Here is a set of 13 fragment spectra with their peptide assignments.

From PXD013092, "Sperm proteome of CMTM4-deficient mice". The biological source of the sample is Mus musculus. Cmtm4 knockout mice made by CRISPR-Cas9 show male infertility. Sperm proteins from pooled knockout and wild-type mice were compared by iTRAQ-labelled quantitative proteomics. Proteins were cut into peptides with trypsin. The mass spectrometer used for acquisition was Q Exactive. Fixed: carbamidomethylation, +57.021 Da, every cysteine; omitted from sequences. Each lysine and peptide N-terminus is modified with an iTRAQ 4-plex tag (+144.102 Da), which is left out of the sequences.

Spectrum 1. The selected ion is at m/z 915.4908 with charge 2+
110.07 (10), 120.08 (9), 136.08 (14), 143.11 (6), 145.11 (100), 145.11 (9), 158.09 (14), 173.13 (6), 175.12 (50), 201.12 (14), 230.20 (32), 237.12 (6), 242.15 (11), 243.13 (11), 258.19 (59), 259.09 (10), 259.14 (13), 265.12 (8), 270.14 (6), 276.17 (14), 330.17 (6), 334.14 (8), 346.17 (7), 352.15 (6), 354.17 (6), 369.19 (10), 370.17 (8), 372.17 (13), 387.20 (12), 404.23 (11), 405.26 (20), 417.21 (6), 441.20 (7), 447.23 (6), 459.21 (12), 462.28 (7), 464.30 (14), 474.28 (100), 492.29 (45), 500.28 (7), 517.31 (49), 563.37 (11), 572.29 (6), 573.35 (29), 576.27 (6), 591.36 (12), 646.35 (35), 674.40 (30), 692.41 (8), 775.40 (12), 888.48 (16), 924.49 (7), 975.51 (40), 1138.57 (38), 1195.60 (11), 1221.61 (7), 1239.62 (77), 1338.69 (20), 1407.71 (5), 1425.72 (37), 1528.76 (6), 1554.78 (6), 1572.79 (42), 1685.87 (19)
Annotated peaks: 175.12 [y1 +R], 276.17 [y2 +T], 404.23 [y3 +Q], 517.31 [y4 +L], 646.35 [y5 +E], 775.40 [y6 +E], 888.48 [y7 +L], 975.51 [y8 +S], 1138.57 [y9 +Y], 1239.62 [y10 +T], 1338.69 [y11 +V], 1425.72 [y12 +S], 1572.79 [y13 +F], 258.19 [b1 +I], 405.26 [b2 +F], 492.29 [b3 +S], 591.36 [b4 +V], 692.41 [b5 +T], 158.09 [y1-NH3], 259.14 [y2-NH3], 387.20 [y3-NH3], 500.28 [y4-NH3], 1221.61 [y10-H2O], 1407.71 [y12-H2O], 1554.78 [y13-H2O], 474.28 [b3-H2O], 573.35 [b4-H2O], 674.40 [b5-H2O], 924.49 [b7-H2O], 230.20 [a1], 464.30 [a3], 563.37 [a4], 173.13 [VT-CO internal], 201.12 [VT internal], 237.12 [TY-CO internal], 242.15 [LQ internal], 243.13 [LE internal], 259.09 [EE internal], 265.12 [TY internal], 330.17 [SLE internal], 334.14 [TYS-H2O internal], 352.15 [TYS internal], 354.17 [LEE-H2O internal], 372.17 [LEE internal], 459.21 [SLEE internal], 120.08 [F immonium], 136.08 [Y immonium], 145.11 [tag ion]
Ranked matches:
* IFSVTYSLEELQTR (99%)
Formula: C80[13C]3H132N19[15N]O26; Mass error: -1.2 ppm; Order not fixed by the main ion series: none

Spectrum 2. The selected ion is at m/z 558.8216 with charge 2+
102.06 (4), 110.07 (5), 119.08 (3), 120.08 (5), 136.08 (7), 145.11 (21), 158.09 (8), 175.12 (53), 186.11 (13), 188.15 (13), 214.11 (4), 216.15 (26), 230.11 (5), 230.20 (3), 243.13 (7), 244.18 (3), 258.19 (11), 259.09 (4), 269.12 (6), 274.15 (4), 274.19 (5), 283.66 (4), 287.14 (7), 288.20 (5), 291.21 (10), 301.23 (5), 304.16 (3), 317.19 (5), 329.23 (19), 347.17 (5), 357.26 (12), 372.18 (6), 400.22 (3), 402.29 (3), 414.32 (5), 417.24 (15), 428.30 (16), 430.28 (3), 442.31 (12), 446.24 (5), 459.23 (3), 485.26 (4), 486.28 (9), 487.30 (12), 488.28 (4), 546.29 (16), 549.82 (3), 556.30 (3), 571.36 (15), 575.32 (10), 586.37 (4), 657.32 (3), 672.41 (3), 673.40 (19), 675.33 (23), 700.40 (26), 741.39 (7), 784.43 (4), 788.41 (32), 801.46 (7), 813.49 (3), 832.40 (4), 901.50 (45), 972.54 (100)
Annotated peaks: 175.12 [y1 +R], 304.16 [y2 +E], 417.24 [y3 +I], 546.29 [y4 +E], 675.33 [y5 +E], 788.41 [y6 +L], 901.50 [y7 +L], 216.15 [b1 +A], 329.23 [b2 +L], 442.31 [b3 +L], 571.36 [b4 +E], 700.40 [b5 +E], 158.09 [y1-NH3], 287.14 [y2-NH3], 400.22 [y3-NH3], 657.32 [y5-H2O], 188.15 [a1], 301.23 [a2], 414.32 [a3], 672.41 [a5], 549.82 [p-H2O^2], 243.13 [LE internal], 259.09 [EE internal], 372.18 [LEE internal], 485.26 [LLEE internal], 102.06 [E immonium], 145.11 [tag ion]
Ranked matches:
* ALLEEIER (98%)
Formula: C46[13C]3H85N12[15N]O16; Mass error: -1.9 ppm; Order not fixed by the main ion series: none

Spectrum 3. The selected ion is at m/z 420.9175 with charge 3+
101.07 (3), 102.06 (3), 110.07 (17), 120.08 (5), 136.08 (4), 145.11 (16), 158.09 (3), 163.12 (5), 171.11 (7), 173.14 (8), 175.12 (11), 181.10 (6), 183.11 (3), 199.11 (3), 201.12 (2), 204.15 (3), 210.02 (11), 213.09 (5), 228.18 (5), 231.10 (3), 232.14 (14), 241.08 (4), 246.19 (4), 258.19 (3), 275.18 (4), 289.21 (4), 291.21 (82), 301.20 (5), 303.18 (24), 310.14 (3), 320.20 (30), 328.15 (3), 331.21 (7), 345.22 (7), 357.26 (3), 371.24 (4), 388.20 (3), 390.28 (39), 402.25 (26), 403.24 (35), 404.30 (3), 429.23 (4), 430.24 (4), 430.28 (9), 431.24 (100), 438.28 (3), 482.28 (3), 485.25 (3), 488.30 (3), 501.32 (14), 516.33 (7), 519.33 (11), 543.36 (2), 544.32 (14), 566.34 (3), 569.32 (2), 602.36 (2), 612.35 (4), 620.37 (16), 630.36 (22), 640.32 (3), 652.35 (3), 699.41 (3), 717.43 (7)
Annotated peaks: 291.21 [y1 +K], 390.28 [y2 +V], 519.33 [y3 +E], 620.37 [y4 +T], 717.43 [y5 +P], 232.14 [b1 +S], 303.18 [b2 +A], 431.24 [b3 +Q], 544.32 [b4 +I], 501.32 [y3-H2O], 602.36 [y4-H2O], 699.41 [y5-H2O], 204.15 [a1], 275.18 [a2], 403.24 [a3], 516.33 [a4], 171.11 [PT-CO internal], 181.10 [PT-H2O internal], 199.11 [PT internal], 213.09 [TE-H2O internal], 231.10 [TE internal], 310.14 [PTE-H2O internal], 328.15 [PTE internal], 101.07 [Q immonium], 102.06 [E immonium], 145.11 [tag ion]
Ranked matches:
* SAQIPTEVK (99%)
Formula: C50[13C]6H97N13[15N]2O17; Mass error: -1.8 ppm; Order not fixed by the main ion series: none

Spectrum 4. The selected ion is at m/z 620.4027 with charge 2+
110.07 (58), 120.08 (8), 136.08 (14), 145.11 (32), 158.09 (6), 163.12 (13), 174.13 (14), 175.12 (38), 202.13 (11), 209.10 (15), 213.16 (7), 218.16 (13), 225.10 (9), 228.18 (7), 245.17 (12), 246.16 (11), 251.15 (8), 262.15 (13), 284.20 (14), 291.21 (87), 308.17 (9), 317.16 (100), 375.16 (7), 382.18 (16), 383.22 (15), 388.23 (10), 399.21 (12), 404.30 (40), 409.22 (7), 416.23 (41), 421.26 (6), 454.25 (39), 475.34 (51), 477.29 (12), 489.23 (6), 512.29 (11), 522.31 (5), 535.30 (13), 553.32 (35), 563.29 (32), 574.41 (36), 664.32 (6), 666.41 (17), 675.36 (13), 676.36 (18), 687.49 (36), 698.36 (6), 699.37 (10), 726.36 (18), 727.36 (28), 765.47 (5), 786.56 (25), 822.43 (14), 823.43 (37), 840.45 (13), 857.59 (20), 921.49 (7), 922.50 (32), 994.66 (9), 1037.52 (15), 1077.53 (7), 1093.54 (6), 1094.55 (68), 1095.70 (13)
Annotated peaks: 291.21 [y1 +K], 404.30 [y2 +L], 475.34 [y3 +A], 574.41 [y4 +V], 687.49 [y5 +L], 786.56 [y6 +V], 857.59 [y7 +A], 994.66 [y8 +H], 246.16 [b1 +T], 383.22 [b2 +H], 454.25 [b3 +A], 553.32 [b4 +V], 666.41 [b5 +L], 765.47 [b6 +V], 218.16 [a1], 284.20 [AVL internal], 308.17 [HAV internal], 421.26 [HAVL internal], 110.07 [H immonium], 145.11 [tag ion]
Ranked matches:
* THAVLVALK (99%)
Formula: C52[13C]6H102N14[15N]2O13; Mass error: -3.7 ppm; Order not fixed by the main ion series: none

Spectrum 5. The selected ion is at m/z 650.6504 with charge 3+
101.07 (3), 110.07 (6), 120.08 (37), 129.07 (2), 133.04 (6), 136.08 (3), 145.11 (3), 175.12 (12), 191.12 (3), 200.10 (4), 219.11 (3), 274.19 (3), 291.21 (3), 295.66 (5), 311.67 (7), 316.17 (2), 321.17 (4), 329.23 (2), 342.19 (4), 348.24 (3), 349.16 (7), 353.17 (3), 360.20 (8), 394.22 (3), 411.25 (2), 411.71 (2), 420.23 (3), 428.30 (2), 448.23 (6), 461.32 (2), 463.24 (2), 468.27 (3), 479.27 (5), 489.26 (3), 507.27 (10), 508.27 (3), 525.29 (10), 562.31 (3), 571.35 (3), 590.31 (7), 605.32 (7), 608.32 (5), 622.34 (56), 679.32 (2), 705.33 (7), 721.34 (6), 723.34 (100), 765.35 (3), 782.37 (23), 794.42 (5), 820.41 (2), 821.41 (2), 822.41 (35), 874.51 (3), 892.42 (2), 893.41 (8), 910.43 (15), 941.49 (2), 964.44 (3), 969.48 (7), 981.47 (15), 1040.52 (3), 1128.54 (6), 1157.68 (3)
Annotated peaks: 175.12 [y1 +R], 274.19 [y2 +V], 411.25 [y3 +H], 468.27 [y4 +G], 525.29 [y5 +G], 622.34 [y6 +P], 311.67 [y6^2], 782.37 [y7 +C], 910.43 [y8 +Q], 981.47 [y9 +A], 1128.54 [y10 +F], 360.20 [b3 +GGT], 507.27 [b4 +F], 608.32 [b5 +T], 723.34 [b6 +D], 822.41 [b7 +V], 969.48 [b8 +F], 1040.52 [b9 +A], 394.22 [y3-NH3], 508.27 [y5-NH3], 605.32 [y6-NH3], 765.35 [y7-NH3], 893.41 [y8-NH3], 964.44 [y9-NH3], 342.19 [b3-H2O], 489.26 [b4-H2O], 590.31 [b5-H2O], 705.33 [b6-H2O], 479.27 [a4], 794.42 [a7], 941.49 [a8], 191.12 [FA-CO internal], 200.10 [AQ internal], 219.11 [FA internal], 349.16 [PGGH internal], 448.23 [PGGHV internal], 101.07 [Q immonium], 110.07 [H immonium], 120.08 [F immonium], 133.04 [C(cam) immonium], 145.11 [tag ion]
Ranked matches:
* GGTFTDVFAQCPGGHVR (99%)
Formula: C82[13C]3H128N25[15N]O25S; Mass error: -2.1 ppm; Order not fixed by the main ion series: G1-T3

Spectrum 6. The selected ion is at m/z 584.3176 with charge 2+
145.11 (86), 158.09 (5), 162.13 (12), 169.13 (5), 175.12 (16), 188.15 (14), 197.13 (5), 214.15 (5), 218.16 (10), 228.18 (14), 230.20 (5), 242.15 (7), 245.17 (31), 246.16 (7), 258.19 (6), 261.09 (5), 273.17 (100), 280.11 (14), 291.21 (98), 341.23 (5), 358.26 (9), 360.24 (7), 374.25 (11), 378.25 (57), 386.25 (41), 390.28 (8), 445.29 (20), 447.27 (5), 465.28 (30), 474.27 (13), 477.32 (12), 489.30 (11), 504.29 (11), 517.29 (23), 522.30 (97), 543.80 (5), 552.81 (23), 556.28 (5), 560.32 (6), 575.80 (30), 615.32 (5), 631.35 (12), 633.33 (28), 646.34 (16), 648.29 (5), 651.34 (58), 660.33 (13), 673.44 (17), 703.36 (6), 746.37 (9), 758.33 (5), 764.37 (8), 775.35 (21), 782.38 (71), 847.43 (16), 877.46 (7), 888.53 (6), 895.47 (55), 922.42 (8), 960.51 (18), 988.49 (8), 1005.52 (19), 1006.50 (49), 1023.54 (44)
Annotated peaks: 291.21 [y1 +K], 378.25 [y2 +S], 465.28 [y3 +S], 522.30 [y4 +G], 651.34 [y5 +E], 782.38 [y6 +M], 895.47 [y7 +L], 273.17 [b1 +Q], 386.25 [b2 +L], 517.29 [b3 +M], 646.34 [b4 +E], 703.36 [b5 +G], 360.24 [y2-H2O], 447.27 [y3-H2O], 504.29 [y4-H2O], 633.33 [y5-H2O], 764.37 [y6-H2O], 877.46 [y7-H2O], 245.17 [a1], 358.26 [a2], 489.30 [a3], 575.80 [p-NH3^2], 261.09 [ME internal], 145.11 [tag ion]
Ranked matches:
* QLMEGSSK (99%)
Formula: C43[13C]6H86N12[15N]2O16S; Mass error: -0.2 ppm; Order not fixed by the main ion series: none

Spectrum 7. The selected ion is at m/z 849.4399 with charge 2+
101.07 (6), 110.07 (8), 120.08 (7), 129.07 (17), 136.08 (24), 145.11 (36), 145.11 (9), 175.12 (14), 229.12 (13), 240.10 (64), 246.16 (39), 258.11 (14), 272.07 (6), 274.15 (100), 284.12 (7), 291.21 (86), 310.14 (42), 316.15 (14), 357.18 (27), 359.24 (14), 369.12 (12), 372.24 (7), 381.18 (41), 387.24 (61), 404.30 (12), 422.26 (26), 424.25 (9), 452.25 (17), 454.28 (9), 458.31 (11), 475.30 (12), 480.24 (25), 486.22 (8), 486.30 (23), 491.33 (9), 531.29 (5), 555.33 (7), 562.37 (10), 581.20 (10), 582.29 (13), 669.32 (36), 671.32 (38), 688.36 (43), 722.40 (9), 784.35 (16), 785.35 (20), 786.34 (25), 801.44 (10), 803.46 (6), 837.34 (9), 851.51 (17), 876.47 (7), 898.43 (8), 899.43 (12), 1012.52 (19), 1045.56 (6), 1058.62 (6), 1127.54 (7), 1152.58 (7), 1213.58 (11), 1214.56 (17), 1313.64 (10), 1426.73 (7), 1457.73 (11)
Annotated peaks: 291.21 [y1 +K], 422.26 [y2 +M], 582.29 [y3 +C], 669.32 [y4 +S], 784.35 [y5 +D], 274.15 [b1 +E], 387.24 [b2 +I], 486.30 [b3 +V], 688.36 [b5 +SD], 555.33 [b4-H2O], 246.16 [a1], 359.24 [a2], 458.31 [a3], 316.15 [SDL internal], 145.11 [tag ion]
Ranked matches:
* EIVSDLIDSCMK (99%)
Formula: C66[13C]6H124N16[15N]2O24S2; Mass error: +2.0 ppm; Order not fixed by the main ion series: S4-D5

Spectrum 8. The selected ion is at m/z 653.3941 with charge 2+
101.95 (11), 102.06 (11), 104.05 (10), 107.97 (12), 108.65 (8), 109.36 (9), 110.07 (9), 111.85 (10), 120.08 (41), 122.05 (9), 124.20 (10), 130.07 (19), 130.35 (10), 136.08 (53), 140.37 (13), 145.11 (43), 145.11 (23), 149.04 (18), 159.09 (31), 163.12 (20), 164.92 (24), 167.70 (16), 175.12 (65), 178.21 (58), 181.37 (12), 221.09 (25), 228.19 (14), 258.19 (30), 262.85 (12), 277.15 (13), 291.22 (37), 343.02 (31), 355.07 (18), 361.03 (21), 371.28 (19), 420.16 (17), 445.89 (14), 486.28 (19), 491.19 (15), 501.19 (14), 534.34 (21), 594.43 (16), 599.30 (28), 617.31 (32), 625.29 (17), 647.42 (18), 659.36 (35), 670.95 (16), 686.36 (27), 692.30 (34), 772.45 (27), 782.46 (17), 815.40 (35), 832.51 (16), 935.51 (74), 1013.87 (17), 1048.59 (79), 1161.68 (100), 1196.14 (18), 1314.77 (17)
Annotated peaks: 175.12 [y1 +R], 659.36 [y5], 772.45 [y6 +L], 935.51 [y7 +Y], 1048.59 [y8 +L], 258.19 [b1 +L], 371.28 [b2 +L], 534.34 [b3 +Y], 647.42 [b4 +L], 832.51 [b6 +AN], 136.08 [Y immonium], 159.09 [W immonium], 145.11 [tag ion]
Ranked matches:
* LLYLANWIR (99%)
Formula: C61[13C]3H100N15[15N]O13; Mass error: +0.7 ppm; Order not fixed by the main ion series: A5-N6, W7-I8

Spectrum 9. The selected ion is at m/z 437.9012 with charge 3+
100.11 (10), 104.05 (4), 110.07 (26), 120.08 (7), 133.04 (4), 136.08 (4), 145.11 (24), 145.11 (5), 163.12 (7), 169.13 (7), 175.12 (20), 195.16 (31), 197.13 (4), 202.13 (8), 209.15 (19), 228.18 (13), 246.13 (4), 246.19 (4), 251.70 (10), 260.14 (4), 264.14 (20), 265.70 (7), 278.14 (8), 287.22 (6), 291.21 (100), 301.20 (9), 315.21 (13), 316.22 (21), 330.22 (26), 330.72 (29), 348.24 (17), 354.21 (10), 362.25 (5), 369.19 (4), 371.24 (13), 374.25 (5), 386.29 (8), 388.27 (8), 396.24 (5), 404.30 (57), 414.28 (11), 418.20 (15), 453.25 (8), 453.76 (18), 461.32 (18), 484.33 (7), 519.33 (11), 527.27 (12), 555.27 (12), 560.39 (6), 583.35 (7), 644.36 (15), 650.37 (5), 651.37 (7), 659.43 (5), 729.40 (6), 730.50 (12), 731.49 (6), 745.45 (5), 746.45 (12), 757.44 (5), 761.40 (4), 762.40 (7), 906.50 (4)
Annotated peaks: 175.12 [y1 +R], 371.24 [y3 +PV], 484.33 [y4 +L], 644.36 [y5 +C], 757.44 [y6 +L], 418.20 [b3 +SEG], 555.27 [b4 +H], 278.14 [b4^2], 354.21 [y3-NH3], 527.27 [a4], 110.07 [H immonium], 133.04 [C(cam) immonium], 145.11 [tag ion]
Ranked matches:
* SEGHLCLPVR (99%)
Formula: C53[13C]3H94N17[15N]O16S; Mass error: -5.3 ppm; Order not fixed by the main ion series: S1-G3, P8-V9

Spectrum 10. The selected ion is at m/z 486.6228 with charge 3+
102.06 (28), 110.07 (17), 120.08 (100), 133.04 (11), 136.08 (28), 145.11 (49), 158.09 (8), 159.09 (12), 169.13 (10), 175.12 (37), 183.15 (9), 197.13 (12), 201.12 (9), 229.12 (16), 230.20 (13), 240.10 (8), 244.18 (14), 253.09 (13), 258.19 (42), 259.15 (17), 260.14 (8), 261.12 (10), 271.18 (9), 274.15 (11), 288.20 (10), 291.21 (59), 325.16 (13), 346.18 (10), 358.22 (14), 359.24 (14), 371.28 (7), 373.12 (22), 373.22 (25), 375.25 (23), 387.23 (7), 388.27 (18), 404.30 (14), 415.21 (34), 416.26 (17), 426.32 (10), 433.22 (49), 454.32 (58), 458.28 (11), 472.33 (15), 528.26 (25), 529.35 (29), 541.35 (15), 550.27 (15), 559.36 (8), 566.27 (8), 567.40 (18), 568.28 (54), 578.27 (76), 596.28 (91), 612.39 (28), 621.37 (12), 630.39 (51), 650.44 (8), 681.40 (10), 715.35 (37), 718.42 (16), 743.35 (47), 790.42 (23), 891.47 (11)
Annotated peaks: 175.12 [y1 +R], 288.20 [y2 +L], 416.26 [y3 +Q], 529.35 [y4 +L], 630.39 [y5 +T], 790.42 [y6 +C], 891.47 [y7 +T], 258.19 [b1 +L], 454.32 [b3 +PV], 567.40 [b4 +L], 158.09 [y1-NH3], 271.18 [y2-NH3], 612.39 [y5-H2O], 650.44 [b5-H2O], 230.20 [a1], 426.32 [a3], 133.04 [C(cam) immonium], 145.11 [tag ion]
Ranked matches:
* LPVLTCTLQLR (99%)
Formula: C62[13C]3H116N17[15N]O17S; Mass error: -6.3 ppm; Order not fixed by the main ion series: P2-V3

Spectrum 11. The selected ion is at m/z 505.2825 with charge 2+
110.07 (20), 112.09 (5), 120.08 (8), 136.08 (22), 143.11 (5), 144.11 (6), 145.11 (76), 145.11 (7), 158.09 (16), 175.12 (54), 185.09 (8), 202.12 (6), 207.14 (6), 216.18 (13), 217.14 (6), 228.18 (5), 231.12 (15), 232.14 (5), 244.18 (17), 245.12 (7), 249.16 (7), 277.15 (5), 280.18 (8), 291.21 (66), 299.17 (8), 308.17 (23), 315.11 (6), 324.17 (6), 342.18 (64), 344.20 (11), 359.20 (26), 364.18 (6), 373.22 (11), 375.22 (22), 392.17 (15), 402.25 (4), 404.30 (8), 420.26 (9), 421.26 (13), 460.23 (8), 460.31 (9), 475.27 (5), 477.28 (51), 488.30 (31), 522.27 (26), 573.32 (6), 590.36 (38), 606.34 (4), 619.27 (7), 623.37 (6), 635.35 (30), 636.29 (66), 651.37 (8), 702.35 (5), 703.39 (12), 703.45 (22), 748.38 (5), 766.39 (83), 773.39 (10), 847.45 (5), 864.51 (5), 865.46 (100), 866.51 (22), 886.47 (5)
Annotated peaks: 175.12 [y1 +R], 359.20 [y3 +PS], 522.27 [y4 +Y], 635.35 [y5 +L], 766.39 [y6 +M], 244.18 [b1 +V], 375.22 [b2 +M], 488.30 [b3 +L], 651.37 [b4 +Y], 158.09 [y1-NH3], 245.12 [y2-NH3], 342.18 [y3-NH3], 748.38 [y6-H2O], 216.18 [a1], 460.31 [a3], 623.37 [a4], 112.09 [R-NH3 immonium], 136.08 [Y immonium], 145.11 [tag ion]
Ranked matches:
* VMLYPSR (99%)
Formula: C43[13C]3H76N11[15N]O11S; Mass error: -4.3 ppm; Order not fixed by the main ion series: P5-S6

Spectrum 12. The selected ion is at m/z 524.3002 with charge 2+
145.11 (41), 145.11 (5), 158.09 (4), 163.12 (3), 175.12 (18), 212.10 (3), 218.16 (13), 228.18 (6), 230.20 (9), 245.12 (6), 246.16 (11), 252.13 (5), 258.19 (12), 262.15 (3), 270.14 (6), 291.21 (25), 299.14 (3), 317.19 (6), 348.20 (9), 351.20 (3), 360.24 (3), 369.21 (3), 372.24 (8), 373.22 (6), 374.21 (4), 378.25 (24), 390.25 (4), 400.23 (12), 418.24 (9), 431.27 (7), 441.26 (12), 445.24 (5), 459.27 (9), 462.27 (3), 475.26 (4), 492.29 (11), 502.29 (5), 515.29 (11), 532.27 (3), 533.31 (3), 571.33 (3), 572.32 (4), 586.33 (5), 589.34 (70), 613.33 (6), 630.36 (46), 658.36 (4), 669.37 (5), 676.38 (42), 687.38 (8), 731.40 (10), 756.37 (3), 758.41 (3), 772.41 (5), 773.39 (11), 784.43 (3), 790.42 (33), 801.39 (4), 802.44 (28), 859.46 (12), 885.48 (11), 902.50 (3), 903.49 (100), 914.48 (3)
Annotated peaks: 175.12 [y1 +R], 262.15 [y2 +S], 462.27 [y4 +TV], 533.31 [y5 +A], 630.36 [y6 +P], 731.40 [y7 +T], 802.44 [y8 +A], 246.16 [b1 +T], 317.19 [b2 +A], 418.24 [b3 +T], 515.29 [b4 +P], 586.33 [b5 +A], 687.38 [b6 +T], 158.09 [y1-NH3], 245.12 [y2-NH3], 445.24 [y4-NH3], 613.33 [y6-NH3], 784.43 [y8-H2O], 400.23 [b3-H2O], 669.37 [b6-H2O], 218.16 [a1], 390.25 [a3], 252.13 [ATP-H2O internal], 270.14 [ATP internal], 369.21 [PATV internal], 145.11 [tag ion]
Ranked matches:
* TATPATVSR (99%)
Formula: C41[13C]3H78N13[15N]O15; Mass error: +1.6 ppm; Order not fixed by the main ion series: none

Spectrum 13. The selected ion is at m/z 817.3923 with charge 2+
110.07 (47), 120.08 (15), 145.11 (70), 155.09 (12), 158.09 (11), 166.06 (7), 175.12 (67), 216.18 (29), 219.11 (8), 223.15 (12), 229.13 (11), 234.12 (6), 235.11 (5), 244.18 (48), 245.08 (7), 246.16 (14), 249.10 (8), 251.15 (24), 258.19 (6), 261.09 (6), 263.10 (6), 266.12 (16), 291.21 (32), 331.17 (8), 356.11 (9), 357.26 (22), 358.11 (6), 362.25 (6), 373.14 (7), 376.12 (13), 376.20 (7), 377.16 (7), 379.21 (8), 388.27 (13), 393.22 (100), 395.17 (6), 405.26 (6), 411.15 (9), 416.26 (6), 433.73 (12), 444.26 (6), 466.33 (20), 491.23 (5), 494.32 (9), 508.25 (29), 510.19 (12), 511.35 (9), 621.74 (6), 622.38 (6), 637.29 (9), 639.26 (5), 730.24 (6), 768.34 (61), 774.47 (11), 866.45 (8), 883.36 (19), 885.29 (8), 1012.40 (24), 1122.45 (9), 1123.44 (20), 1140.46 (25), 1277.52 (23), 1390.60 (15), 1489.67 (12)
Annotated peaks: 175.12 [y1 +R], 246.16 [y2 +A], 393.22 [y3 +F], 508.25 [y4 +D], 637.29 [y5 +E], 768.34 [y6 +M], 883.36 [y7 +D], 1012.40 [y8 +E], 1140.46 [y9 +Q], 1277.52 [y10 +H], 639.26 [y10^2], 1390.60 [y11 +L], 244.18 [b1 +V], 357.26 [b2 +L], 494.32 [b3 +H], 622.38 [b4 +Q], 866.45 [b6 +ED], 433.73 [b6^2], 158.09 [y1-NH3], 229.13 [y2-NH3], 376.20 [y3-NH3], 491.23 [y4-NH3], 1122.45 [y9-H2O], 1123.44 [y9-NH3], 216.18 [a1], 466.33 [a3], 219.11 [FA internal], 223.15 [LH-CO internal], 235.11 [DF-CO internal], 245.08 [ED internal], 251.15 [LH internal], 261.09 [ME internal], 263.10 [DF internal], 266.12 [HQ internal], 358.11 [EDM-H2O internal], 373.14 [QED internal], 376.12 [EDM internal], 377.16 [HQE-H2O internal], 379.21 [LHQ internal], 395.17 [HQE internal], 510.19 [HQED internal], 110.07 [H immonium], 120.08 [F immonium], 145.11 [tag ion]
Ranked matches:
* VLHQEDMEDFAR (99%)
Formula: C67[13C]3H108N19[15N]O23S; Mass error: +0.8 ppm; Order not fixed by the main ion series: none